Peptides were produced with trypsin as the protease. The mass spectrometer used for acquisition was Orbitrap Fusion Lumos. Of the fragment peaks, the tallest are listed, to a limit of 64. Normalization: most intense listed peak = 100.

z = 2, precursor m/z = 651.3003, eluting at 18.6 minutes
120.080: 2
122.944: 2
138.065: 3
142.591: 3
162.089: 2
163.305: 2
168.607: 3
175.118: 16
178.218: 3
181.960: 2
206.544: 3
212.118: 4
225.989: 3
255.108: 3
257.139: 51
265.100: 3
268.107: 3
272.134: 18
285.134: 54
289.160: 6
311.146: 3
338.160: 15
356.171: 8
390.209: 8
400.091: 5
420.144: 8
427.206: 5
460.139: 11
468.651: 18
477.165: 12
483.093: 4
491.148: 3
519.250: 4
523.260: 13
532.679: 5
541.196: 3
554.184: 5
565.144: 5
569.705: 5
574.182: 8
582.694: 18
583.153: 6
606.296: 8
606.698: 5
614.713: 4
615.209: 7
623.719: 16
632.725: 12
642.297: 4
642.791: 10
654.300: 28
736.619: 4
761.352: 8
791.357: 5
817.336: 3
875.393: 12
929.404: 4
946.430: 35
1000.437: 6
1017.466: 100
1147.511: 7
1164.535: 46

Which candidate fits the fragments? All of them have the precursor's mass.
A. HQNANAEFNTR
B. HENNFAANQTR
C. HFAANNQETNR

C.

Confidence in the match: near certain, 99%
Interpreted peaks:
120.08 → Imm-F
175.12 → y1
257.14 → a2
272.13 → y2-NH3
285.13 → b2
289.16 → y2
338.16 → b3-H2O
356.17 → b3
390.21 → y3
427.21 → b4
519.25 → y4
642.30 → precursor-H2O²⁺
642.79 → precursor-NH3²⁺
761.35 → y6
875.39 → y7
929.40 → y8-NH3
946.43 → y8
1000.44 → y9-NH3
1017.47 → y9
1147.51 → y10-NH3
1164.54 → y10